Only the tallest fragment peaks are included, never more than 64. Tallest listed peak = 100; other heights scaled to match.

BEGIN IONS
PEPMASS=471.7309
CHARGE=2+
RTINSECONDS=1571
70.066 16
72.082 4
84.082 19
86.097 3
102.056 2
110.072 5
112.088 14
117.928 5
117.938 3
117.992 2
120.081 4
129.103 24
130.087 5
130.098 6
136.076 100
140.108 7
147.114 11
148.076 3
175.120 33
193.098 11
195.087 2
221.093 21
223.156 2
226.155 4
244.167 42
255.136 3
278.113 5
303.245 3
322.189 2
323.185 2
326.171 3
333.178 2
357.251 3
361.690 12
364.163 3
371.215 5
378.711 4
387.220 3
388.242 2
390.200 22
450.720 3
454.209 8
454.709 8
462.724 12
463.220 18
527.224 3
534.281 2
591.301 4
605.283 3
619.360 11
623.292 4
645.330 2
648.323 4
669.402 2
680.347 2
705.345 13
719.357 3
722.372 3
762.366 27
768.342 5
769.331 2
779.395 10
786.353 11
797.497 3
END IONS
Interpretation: YGGGGYGRR (confidence 95%)
Mods: none; Elemental formula: C40H59N15O12; Mass error: +0.5 ppm; Intensity explained: 56%; Bonds covered: 5 of 8; Residues the ladder does not order: G4-Y6, G7-R8
Interpreted peaks:
imm. R-NH3 112.088
imm. Y 136.076
y1 175.120
a2 193.098
b2 221.093
b3 278.113
y6^2+ 333.178
y7^2+ 361.690
y3-NH3 371.215
y3 388.242
y8^2+ 390.200
precursor-H2O^2+ 462.724
precursor-NH3^2+ 463.220
y4-NH3 534.281
y5-NH3 591.301
y6-NH3 648.323
y7-NH3 705.345
y7 722.372
y8-NH3 762.366
b8 768.342
y8 779.395

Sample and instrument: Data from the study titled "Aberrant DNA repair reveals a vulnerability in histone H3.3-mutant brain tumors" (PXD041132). Organism of origin: Homo sapiens. The proteins underwent trypsin digestion. The instrument in this experiment was Q Exactive HF; ions were fragmented by HCD.